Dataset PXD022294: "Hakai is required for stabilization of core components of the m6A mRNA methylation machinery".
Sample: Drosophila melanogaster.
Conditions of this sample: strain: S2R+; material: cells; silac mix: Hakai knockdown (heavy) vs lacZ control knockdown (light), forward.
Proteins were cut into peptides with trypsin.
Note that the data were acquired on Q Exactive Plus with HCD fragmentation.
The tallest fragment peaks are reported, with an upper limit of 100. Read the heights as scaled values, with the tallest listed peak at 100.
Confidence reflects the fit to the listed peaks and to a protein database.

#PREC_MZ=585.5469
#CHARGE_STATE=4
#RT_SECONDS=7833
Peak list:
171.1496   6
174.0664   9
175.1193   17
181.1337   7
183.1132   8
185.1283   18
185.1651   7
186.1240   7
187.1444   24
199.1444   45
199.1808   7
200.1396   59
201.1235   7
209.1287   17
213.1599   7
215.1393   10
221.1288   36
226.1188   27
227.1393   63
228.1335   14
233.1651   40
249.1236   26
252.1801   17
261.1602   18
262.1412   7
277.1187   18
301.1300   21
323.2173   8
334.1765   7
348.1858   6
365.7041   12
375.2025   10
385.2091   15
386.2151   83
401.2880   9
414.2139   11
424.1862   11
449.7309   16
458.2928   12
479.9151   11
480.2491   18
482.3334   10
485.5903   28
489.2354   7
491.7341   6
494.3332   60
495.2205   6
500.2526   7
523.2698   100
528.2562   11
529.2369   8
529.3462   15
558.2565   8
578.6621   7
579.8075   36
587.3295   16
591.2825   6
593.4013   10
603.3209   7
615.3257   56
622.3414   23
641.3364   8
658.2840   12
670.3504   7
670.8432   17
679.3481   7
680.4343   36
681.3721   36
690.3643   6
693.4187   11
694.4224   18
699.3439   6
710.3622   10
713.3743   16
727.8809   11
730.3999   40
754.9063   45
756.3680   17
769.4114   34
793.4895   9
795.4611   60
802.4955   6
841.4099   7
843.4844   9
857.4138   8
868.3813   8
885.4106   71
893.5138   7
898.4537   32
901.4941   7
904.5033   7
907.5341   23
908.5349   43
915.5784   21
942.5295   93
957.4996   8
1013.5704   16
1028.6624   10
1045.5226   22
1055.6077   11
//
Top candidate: NIYHIDEPQALFEFVHPNR
Conf.: 0.99
Modifications: none
Formula: C108H155N29O30
Precursor mass error: +3.9 ppm
Backbone bonds with an ion: 15 of 18
Order not shown by the fragments: N1-I2, Y3-H4, P17-N18
Annotation: 523.27 y4+, 386.22 y3+, 885.41 b7+, 200.14 a2+, 615.33 y10++, 579.81 y9++, 769.41 y6+, 898.45 y7+, 485.59 y12+++, 622.34 y5+, 1045.52 y8+, 175.12 y1+, 670.84 y11-NH3++, 756.37 b6+, 449.73 y7++, 385.21 y6++, 228.13 b2+, 727.88 y12++, 528.26 b4+, 424.19 int FEF, 414.21 int IYH, 857.41 a7+, 641.34 b5+, 868.38 b7-NH3+, 529.24 int YHID, 262.14 y4++, 670.35 y11-H2O++, 841.41 y14-NH3++, 679.35 y11++, 591.28 b10++, 491.73 b8++, 495.22 int HIDE